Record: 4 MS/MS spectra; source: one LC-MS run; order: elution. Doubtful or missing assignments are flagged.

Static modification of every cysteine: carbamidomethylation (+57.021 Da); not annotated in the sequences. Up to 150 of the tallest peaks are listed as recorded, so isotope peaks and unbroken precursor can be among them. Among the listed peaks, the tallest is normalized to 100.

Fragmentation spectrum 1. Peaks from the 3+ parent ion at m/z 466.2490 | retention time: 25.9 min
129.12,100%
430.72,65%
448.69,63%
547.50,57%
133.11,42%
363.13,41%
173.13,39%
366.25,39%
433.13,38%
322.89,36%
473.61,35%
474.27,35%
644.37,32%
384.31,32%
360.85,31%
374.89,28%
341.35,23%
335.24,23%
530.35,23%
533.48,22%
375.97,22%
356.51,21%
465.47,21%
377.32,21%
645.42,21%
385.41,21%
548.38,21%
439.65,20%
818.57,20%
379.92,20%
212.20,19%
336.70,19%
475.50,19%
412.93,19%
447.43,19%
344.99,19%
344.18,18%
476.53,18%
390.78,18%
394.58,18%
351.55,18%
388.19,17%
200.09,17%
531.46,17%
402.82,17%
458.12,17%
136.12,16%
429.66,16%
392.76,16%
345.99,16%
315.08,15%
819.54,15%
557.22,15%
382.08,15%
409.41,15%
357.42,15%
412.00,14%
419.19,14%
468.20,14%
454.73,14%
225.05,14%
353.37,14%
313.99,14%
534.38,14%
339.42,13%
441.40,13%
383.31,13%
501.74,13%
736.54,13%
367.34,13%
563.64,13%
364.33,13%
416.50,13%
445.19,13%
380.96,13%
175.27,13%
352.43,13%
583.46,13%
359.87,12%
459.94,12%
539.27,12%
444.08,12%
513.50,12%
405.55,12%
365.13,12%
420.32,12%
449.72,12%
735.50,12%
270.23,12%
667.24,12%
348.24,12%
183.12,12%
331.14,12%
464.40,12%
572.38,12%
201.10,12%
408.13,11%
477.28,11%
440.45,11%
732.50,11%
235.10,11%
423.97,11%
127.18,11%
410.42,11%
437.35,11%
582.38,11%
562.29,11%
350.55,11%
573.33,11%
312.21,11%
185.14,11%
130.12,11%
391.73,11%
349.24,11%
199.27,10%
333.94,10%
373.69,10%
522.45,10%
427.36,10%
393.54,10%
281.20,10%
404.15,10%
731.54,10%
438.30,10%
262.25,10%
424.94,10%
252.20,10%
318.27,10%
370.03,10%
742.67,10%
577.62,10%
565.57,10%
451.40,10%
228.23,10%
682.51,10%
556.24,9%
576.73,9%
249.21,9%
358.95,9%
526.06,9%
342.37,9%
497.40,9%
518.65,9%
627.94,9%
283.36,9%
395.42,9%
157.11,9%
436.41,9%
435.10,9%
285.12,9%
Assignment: unknown

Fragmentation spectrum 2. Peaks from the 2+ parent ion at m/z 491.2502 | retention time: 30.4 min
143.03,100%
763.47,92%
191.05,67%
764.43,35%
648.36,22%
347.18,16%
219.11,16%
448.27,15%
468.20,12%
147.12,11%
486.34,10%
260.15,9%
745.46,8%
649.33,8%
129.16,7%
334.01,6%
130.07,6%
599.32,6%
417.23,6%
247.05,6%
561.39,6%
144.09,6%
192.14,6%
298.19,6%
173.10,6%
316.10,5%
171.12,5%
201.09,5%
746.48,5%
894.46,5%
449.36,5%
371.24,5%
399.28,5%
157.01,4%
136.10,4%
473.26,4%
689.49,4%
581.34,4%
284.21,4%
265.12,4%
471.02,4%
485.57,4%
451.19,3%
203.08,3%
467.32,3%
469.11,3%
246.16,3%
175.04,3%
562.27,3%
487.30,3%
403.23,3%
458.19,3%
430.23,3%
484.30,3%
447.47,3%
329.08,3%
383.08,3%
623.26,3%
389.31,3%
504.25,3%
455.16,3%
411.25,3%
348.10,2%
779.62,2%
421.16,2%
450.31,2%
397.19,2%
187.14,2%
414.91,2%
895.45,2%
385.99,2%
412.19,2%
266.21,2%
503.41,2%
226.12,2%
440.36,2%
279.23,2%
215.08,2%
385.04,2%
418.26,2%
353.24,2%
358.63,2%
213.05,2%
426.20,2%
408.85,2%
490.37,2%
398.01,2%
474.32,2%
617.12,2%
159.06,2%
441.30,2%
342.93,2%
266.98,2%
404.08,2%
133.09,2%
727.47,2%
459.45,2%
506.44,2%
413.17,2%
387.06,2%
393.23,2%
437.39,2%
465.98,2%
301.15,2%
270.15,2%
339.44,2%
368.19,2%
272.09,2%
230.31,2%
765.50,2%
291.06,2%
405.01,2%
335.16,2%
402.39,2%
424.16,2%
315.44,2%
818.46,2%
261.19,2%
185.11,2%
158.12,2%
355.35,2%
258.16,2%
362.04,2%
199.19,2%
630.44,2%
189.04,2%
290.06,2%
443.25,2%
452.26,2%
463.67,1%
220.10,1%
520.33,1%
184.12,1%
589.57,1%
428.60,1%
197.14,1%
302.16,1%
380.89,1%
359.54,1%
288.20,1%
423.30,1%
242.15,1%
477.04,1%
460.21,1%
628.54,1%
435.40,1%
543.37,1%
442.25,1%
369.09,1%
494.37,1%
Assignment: SMDSLTSIK [very high]
Modified residues: none | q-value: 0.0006
Fragment ions:
- y1, 147.12
- y2, 260.15
- y3, 347.18
- y4, 448.27
- y5, 561.39
- y6, 648.36
- y7, 763.47
- y8, 894.46
- b2, 219.11
- b3, 334.01
- b4, 421.16
- y4-H2O, 430.23
- y7-H2O, 745.46
- b2-H2O, 201.09
- b3-H2O, 316.10
- a2, 191.05
- y4 isotope, 449.36
- y6 isotope, 649.33
- y7 isotope, 764.43
- y8 isotope, 895.45

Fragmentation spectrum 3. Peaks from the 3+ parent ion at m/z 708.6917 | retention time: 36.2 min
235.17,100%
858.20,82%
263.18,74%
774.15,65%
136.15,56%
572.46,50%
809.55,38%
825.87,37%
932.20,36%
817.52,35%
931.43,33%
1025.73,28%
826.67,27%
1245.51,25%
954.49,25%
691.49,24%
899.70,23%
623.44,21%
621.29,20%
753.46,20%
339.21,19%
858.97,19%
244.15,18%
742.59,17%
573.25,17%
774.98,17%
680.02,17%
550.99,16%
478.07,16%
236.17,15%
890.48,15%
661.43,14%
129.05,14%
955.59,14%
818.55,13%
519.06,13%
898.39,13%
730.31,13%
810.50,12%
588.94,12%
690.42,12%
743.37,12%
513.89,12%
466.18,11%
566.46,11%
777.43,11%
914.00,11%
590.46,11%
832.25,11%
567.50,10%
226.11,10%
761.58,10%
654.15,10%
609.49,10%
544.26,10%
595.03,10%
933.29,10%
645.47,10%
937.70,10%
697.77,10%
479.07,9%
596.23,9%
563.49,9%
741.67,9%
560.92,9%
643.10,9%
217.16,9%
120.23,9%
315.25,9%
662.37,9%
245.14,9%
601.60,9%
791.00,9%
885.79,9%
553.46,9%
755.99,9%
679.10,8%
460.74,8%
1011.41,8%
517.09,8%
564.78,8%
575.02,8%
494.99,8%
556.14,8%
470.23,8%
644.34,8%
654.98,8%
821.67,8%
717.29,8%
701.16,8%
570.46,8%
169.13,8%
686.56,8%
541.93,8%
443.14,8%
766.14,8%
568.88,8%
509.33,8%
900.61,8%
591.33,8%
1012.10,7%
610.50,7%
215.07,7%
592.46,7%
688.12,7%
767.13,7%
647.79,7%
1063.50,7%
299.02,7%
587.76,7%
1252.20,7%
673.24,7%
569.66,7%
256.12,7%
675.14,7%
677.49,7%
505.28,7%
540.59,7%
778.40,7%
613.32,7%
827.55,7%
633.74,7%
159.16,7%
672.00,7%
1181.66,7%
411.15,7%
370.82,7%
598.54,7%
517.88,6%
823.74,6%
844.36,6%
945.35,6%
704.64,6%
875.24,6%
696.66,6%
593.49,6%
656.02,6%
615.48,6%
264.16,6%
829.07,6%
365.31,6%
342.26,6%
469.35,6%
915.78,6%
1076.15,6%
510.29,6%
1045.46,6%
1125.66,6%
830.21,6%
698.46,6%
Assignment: YVFPASTLGYAHGVAAGM(+15.99)APK [very high]
Modified residues: oxidation on M18 | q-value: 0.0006
Fragment ions:
- y2, 244.15
- y3, 315.25
- y6, 590.46
- y7, 661.43
- y9, 817.52
- y10, 954.49
- y10^2+, 478.07
- y11, 1025.73
- y12^2+, 595.03
- y13, 1245.51
- y13^2+, 623.44
- y14^2+, 680.02
- y15^2+, 730.31
- y16^2+, 774.15
- y17^2+, 809.55
- y18^2+, 858.20
- y19^2+, 931.43
- b2, 263.18
- b17^2+, 832.25
- a2, 235.17
- y18^3+ or y6-H2O, 572.46
- imm F, 120.23
- imm Y, 136.15
- y9 isotope, 818.55
- y10 isotope, 955.59

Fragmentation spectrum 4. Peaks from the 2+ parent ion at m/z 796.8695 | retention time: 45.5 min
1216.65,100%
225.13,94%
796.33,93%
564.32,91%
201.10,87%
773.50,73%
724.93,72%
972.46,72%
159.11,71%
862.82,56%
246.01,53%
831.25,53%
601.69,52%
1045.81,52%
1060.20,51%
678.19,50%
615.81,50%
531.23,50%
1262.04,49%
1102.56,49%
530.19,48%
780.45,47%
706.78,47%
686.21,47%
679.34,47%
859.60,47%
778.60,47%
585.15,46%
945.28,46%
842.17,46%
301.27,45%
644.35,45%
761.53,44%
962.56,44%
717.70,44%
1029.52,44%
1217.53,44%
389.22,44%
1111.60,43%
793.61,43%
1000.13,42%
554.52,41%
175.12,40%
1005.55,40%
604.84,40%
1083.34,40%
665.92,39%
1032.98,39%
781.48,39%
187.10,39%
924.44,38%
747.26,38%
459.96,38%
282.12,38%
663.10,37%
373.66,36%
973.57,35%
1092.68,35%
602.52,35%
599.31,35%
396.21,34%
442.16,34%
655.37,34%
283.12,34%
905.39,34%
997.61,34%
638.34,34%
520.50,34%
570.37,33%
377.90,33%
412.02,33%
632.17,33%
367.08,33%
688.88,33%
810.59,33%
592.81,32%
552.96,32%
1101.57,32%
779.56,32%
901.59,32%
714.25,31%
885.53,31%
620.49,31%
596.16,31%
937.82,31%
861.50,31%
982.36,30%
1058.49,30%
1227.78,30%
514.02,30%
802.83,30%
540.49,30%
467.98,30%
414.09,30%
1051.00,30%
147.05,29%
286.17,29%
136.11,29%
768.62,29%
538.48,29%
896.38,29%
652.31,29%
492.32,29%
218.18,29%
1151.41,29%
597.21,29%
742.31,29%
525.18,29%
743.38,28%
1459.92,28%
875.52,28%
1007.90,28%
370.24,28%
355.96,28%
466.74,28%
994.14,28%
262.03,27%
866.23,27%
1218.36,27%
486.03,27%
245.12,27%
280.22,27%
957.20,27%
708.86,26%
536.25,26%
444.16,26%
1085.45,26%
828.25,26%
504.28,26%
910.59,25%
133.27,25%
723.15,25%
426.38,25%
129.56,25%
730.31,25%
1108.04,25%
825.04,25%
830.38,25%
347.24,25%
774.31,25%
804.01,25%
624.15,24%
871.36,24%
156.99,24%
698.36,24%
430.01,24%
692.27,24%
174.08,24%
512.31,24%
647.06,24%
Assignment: GGMMDEAQEILAEAK [very high]
Modified residues: none | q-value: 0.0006
Fragment ions:
- y1, 147.05
- y2, 218.18
- y3, 347.24
- y5, 531.23
- y6, 644.35
- y7, 773.50
- y8, 901.59
- y9, 972.46
- y10, 1101.57
- y11, 1216.65
- b3, 246.01
- b7, 692.27
- y7 isotope, 774.31
- y9 isotope, 973.57
- y11 isotope, 1217.53

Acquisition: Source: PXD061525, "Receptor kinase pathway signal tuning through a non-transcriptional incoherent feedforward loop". Sample source (organism): Arabidopsis thaliana. The study asks how CLE45 peptide signalling through the receptor kinase BAM3 regulates its downstream effector MAKR5 in Arabidopsis vascular development. MAKR5-GFP was immunoprecipitated from wild-type or bam3-2 backgrounds after mock or CLE45 treatment in three experiments (roots, seedlings, VISUAL-assay cotyledons). Interactors and MAKR5 phosphorylation were analysed by LC-MS/MS. The sample: treatment: CLE45 peptide; material: cotyledons (VISUAL assay); dose: 100 nM; time: 30 min treatment; extract: anti-GFP immunoprecipitate, MAKR5 gel band 60-100 kDa. Proteolysis: trypsin. The instrument was Orbitrap Fusion. The fragment scans are low resolution (about ±0.5 m/z).